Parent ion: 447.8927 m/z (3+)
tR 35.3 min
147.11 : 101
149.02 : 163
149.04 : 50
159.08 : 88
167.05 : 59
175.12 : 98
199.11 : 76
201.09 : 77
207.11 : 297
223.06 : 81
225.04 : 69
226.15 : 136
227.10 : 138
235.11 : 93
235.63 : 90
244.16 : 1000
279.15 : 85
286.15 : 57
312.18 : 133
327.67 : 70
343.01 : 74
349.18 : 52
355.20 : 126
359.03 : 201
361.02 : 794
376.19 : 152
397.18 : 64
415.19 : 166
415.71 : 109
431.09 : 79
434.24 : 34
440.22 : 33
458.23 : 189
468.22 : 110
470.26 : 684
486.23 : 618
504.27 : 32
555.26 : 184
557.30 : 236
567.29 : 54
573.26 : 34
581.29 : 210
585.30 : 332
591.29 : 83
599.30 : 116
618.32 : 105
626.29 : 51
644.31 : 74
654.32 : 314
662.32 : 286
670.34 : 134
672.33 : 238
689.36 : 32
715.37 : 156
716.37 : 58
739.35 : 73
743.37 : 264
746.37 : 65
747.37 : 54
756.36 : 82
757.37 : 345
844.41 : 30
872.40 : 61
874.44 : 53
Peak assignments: 147.11 is y(1) +K, 244.16 is y(2) +P, 470.26 is y(4) +PE, 235.63 is y(4)(2+), 599.30 is y(5) +E, 670.34 is y(6) +A, 757.37 is y(7) +S, 286.15 is b(2) +ER, 415.19 is b(3) +E, 486.23 is b(4) +A, 585.30 is b(5) +V, 672.33 is b(6) +S, 743.37 is b(7) +A, 872.40 is b(8) +E, 226.15 is y(2)-H2O, 355.20 is y(3)-H2O, 581.29 is y(5)-H2O, 739.35 is y(7)-H2O, 397.18 is b(3)-H2O, 468.22 is b(4)-H2O, 235.11 is b(4)-NH3(2+), 567.29 is b(5)-H2O, 654.32 is b(6)-H2O, 327.67 is b(6)-H2O(2+), 458.23 is a(4), 557.30 is a(5), 715.37 is a(7), 844.41 is a(8), 159.08 is int SA, 199.11 is int EP-CO, 201.09 is int EA, 227.10 is int EP
Proposed peptides: {"EREAVSAEPEPK": "99%"}
Modified residues: none
Molecular formula: C56H92N16O22
Monoisotopic mass: 1340.6572 Da
Bonds covered: 9 of 11
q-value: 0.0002
Organism: Rattus norvegicus
Order not fixed by the main ion series: E1-R2, P9-E10

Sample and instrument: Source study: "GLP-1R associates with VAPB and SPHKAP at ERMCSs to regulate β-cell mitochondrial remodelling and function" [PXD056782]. The sample was obtained from Rattus norvegicus. Recorded for this sample: material: beta cell line (insulinoma cells); extract: anti-FLAG co-immunoprecipitate, on-bead tryptic digest. The digesting enzyme was trypsin. Acquired on Q Exactive with HCD.